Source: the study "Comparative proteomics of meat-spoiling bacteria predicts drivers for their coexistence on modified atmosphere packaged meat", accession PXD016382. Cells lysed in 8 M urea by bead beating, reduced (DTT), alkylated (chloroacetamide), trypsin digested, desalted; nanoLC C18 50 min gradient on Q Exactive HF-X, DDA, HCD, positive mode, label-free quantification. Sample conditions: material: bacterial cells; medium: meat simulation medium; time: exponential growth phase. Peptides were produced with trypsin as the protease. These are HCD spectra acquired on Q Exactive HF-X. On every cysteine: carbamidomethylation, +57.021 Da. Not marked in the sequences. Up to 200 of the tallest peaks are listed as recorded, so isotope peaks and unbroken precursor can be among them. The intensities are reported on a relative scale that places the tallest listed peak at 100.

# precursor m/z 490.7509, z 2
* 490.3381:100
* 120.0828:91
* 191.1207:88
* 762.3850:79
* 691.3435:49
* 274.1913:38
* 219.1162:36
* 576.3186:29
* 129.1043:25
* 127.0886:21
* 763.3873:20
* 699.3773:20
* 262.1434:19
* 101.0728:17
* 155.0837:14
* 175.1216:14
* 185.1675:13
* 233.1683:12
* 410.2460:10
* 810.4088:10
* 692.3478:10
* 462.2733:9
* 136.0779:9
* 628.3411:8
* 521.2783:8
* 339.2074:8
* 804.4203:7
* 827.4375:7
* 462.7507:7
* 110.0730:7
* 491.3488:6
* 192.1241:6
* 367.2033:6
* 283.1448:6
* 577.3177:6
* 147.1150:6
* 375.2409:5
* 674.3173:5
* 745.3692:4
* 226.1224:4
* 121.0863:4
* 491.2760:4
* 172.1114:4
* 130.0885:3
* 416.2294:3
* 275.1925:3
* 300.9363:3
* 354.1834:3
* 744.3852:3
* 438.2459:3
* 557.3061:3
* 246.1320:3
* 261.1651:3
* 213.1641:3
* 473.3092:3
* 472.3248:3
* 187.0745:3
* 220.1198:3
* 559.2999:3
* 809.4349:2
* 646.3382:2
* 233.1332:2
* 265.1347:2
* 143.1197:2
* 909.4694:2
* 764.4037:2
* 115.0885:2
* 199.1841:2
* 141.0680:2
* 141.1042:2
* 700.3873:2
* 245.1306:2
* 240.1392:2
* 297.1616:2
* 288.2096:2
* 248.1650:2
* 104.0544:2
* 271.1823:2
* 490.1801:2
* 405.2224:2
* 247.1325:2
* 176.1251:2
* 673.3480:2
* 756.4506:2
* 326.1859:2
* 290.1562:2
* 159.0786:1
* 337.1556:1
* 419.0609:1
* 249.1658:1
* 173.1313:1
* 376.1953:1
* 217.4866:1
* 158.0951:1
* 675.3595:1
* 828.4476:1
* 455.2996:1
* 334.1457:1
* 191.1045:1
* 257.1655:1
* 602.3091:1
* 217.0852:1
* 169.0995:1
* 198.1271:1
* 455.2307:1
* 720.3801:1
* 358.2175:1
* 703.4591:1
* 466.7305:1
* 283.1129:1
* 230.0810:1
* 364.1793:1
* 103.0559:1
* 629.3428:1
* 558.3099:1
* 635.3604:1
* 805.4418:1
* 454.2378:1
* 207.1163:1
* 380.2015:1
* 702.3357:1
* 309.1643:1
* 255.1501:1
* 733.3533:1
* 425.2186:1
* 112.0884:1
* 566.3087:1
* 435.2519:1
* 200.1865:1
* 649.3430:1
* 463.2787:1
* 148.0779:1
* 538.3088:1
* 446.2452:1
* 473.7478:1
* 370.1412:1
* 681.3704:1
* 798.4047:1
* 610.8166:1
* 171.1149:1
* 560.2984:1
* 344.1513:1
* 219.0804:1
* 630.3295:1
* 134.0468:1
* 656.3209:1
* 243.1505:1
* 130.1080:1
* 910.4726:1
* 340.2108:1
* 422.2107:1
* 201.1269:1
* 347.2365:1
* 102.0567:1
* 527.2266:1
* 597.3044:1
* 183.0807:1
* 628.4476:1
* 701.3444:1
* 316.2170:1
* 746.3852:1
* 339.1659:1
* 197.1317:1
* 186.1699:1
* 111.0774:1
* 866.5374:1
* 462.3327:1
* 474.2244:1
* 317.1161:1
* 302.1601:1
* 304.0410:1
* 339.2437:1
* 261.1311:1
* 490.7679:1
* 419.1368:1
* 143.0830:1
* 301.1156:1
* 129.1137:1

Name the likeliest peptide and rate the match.
AFADNSSLR, 99%

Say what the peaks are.
175.1216 → y_1
288.2096 → y_2
375.2409 → y_3
462.2733 → y_4
576.3186 → y_5
691.3435 → y_6
762.3850 → y_7
455.2307 → y_8²⁺
219.1162 → b_2
290.1562 → b_3
158.0951 → y_1-NH3
271.1823 → y_2-NH3
358.2175 → y_3-NH3
674.3173 → y_6-NH3
191.1207 → a_2
159.0786 → internal-AD-CO
173.1313 → internal-SL-CO
187.0745 → internal-AD
201.1269 → internal-SL
230.0810 → internal-DN
317.1161 → internal-DNS
334.1457 → internal-FAD
112.0884 → imm(R-NH3)
120.0828 → imm(F)
129.1137 → imm(R)
121.0863 → imm(F) 13C
176.1251 → y_1 13C
192.1241 → a_2 13C
220.1198 → b_2 13C
463.2787 → y_4 13C
577.3177 → y_5 13C
692.3478 → y_6 13C
763.3873 → y_7 13C